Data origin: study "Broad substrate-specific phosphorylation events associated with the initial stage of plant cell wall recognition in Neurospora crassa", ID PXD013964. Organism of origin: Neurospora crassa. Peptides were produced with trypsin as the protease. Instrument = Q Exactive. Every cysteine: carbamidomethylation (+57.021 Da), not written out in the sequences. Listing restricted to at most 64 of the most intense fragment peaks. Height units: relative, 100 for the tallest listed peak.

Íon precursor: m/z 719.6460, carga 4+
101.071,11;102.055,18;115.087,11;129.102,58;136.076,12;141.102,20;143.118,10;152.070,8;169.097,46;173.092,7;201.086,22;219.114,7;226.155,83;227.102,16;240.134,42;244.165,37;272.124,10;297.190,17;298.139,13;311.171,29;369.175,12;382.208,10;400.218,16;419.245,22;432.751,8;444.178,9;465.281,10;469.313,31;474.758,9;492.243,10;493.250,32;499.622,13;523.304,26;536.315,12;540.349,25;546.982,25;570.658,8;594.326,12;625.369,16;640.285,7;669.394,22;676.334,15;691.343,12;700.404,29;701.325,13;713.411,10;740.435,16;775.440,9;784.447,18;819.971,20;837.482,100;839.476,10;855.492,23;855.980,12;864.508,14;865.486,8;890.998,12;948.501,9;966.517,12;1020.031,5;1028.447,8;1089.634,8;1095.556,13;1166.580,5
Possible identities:
#1 KAEAPKPAAPKPAAAPAAAAEEPAEAPKPK, 99%
Cleavages seen: 17 of 29; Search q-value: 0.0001; Protein match: Elongation factor 1-gamma (NCU03826, Q7S7R7); Neutral mass: 2874.555 Da; Residues the ladder does not order: K1-A4, P5-K6, P7-A9, P10-K11, P12-A15, P27-K28, P29-K30
What each peak is: [(244.17, "y(2)"), (469.31, "y(4)"), (540.35, "y(5)"), (669.39, "y(6)"), (740.44, "y(7)"), (837.48, "y(8)"), (419.25, "y(8)^2+"), (966.52, "y(9)"), (1095.56, "y(10)"), (400.22, "b(4)"), (625.37, "b(6)"), (864.51, "b(9)"), (432.75, "b(9)^2+"), (1089.63, "b(11)"), (700.40, "b(15)^2+"), (499.62, "b(16)^3+"), (784.45, "b(17)^2+"), (523.30, "b(17)^3+"), (819.97, "b(18)^2+"), (546.98, "b(18)^3+"), (855.49, "b(19)^2+"), (570.66, "b(19)^3+"), (891.00, "b(20)^2+"), (1020.03, "b(22)^2+"), (129.10, "y(1)-18"), (226.16, "y(2)-18"), (948.50, "y(9)-18"), (474.76, "y(9)-18^2+"), (311.17, "b(3)-18"), (382.21, "b(4)-18"), (240.13, "b(5)-18^2+"), (775.44, "b(8)-18"), (536.32, "b(11)-18^2+"), (141.10, "AP-28 internal"), (169.10, "AP internal"), (173.09, "AE-28 internal"), (201.09, "AE internal"), (227.10, "EP internal"), (272.12, "AEA internal"), (297.19, "APK internal"), (298.14, "EAP internal"), (369.18, "AEAP internal"), (465.28, "PKPAA internal"), (594.33, "PAEAPK internal"), (102.06, "immonium E")]